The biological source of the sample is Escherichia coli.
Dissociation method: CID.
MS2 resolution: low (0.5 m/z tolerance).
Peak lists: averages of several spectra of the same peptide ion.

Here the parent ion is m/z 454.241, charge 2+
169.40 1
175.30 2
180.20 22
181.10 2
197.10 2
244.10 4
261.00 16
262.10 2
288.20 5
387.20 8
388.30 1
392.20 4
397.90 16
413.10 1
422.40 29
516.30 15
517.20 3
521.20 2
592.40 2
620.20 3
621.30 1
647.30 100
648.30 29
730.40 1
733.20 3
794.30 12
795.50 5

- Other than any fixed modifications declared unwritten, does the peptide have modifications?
  Affirmative: oxidation on M2.

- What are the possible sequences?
  IM[Oxidation]MEVIR
Probability correct: 99%

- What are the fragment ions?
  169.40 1 n/a
175.30 2 n/a
180.20 22 n/a
181.10 2 n/a
197.10 2 n/a
244.10 4 b2-NH3
261.00 16 b2
262.10 2 n/a
288.20 5 y2
387.20 8 y3
388.30 1 y3 isotope
392.20 4 b3
397.90 16 y6²⁺
413.10 1 n/a
422.40 29 n/a
516.30 15 y4
517.20 3 y4 isotope
521.20 2 b4
592.40 2 n/a
620.20 3 b5
621.30 1 b5 isotope
647.30 100 y5
648.30 29 y5 isotope
730.40 1 n/a
733.20 3 b6
794.30 12 y6
795.50 5 n/a

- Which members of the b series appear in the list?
  b2, b3, b4, b5 and b6.